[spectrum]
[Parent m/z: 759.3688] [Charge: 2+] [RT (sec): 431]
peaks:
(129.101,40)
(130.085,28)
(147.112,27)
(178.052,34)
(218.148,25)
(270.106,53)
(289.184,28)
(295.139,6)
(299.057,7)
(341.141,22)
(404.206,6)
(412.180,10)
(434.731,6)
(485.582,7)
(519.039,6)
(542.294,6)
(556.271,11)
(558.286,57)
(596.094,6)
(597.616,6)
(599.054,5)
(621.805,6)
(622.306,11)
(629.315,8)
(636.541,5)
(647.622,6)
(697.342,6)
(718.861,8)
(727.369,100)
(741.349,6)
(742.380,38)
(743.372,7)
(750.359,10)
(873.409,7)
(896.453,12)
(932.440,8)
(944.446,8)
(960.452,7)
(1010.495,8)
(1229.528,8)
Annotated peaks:
727.369	precursor-CH4SO²⁺
558.286	y(6)
270.106	internal PGD
129.101	y(1)-H2O
742.380	b(7)
130.085	y(1)-NH3
289.184	y(3)
147.112	y(1)
218.148	y(2)
341.141	internal APGD
896.453	b(9)-CH4SO
412.180	internal PGDAA
750.359	precursor-H2O²⁺
629.315	y(7)
1229.528	b(12)
960.452	b(9)
404.206	y(4)
542.294	b(5)
Sequence: RLTGNAEM(ox)APGDAAK, 99%
Calculated monoisotopic mass: 1516.7304 Da | Cleavages seen: 8 of 14 | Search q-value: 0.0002 | Taxon: Streptomyces coelicolor | Precursor neutral mass: 1516.723 Da | Stretches of unproven order: R1-N5, A6-E7, P10-G11

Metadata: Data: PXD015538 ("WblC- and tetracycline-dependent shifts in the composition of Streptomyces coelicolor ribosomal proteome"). Sample origin: Streptomyces coelicolor A3(2). Recorded for this sample: strain: A3(2); material: 70S ribosome fraction; genotype: wild type; treatment: untreated. Digestion of the proteins employed trypsin. The spectra come from Q Exactive, and fragmentation was by HCD.